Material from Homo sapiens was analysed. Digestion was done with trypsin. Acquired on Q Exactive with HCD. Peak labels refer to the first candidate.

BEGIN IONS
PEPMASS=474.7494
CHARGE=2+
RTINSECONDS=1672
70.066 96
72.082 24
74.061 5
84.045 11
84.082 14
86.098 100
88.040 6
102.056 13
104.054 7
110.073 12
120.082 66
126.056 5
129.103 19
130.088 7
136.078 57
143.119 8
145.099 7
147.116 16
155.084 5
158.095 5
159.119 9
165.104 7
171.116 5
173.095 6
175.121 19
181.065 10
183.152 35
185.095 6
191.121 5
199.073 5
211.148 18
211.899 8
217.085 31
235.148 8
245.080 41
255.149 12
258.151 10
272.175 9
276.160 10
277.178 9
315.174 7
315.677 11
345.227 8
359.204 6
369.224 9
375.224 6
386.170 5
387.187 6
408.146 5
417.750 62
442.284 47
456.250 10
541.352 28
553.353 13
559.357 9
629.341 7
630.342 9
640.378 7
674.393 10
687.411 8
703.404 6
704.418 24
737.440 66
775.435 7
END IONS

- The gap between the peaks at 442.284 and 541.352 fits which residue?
  The two peaks differ by 99.068; this matches valine (V), residue mass 99.068.

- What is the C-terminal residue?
  That is arginine (R).

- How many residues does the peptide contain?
  Residues: 8.

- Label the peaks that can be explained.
  Imm-P 70.066, Imm-V 72.082, Imm-E-H2O 84.045, Imm-L/I 86.098, a1 88.040, Imm-E 102.056, Imm-Y 136.078, internal GL-CO 143.119, y1-NH3 158.095, internal GL 171.116, y1 175.121, internal LP-CO 183.152, internal LP 211.148, a2 217.085, b2 245.080, y2-NH3 255.149, y2 272.175, b3 408.146, y4 442.284, y5 541.352, y6 704.418

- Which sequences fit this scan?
  DEYVGLPR (firm)

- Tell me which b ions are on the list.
  b2 and b3.

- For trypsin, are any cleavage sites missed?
  No.

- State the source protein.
  Glucosamine-6-phosphate deaminase 1 (GNPDA1, P46926), residues 72 to 79 (not unique: other genes encoding it, 1).